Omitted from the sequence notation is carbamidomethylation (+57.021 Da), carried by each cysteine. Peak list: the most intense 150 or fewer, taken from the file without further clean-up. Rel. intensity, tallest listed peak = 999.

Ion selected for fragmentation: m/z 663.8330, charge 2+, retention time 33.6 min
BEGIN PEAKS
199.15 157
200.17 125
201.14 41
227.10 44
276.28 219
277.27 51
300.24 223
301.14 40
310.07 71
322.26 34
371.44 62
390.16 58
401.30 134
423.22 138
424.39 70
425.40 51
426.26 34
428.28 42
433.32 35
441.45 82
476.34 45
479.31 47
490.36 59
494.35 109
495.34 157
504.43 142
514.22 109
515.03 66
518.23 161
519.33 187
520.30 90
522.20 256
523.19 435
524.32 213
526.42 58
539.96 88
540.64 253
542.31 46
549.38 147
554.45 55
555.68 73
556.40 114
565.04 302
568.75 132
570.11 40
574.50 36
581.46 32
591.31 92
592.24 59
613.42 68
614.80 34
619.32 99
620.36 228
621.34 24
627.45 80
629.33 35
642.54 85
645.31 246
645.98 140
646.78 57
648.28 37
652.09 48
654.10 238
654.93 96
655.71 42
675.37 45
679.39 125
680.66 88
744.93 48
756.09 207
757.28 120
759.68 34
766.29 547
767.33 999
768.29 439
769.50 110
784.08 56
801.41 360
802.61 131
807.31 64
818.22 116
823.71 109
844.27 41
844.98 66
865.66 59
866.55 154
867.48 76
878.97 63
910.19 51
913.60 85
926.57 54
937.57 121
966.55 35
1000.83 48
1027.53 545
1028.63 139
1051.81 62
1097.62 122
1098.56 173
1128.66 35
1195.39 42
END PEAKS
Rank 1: TPTPEPAEVETR
Certainty: low
Annotated peaks: y9 (1027.53), y7 (801.41), y10^2 (565.04), b3 (300.24), y2 (276.28), b2 (199.15), y4 (504.43), y9 iso1 (1028.63), y7^2 (401.30), y9^2 (514.22), y11^2 (613.42), b5 (526.42), y10 (1128.66)

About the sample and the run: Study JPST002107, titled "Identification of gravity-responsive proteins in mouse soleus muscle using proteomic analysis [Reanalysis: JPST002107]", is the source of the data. This sample is of Mus musculus origin. Experimental condition: strain: C57BL/6J; material: soleus muscle; treatment: spaceflight. The sample was digested using trypsin. Spectrometer: LTQ Orbitrap Elite. Fragment masses are of low resolution, good to about 0.5 m/z.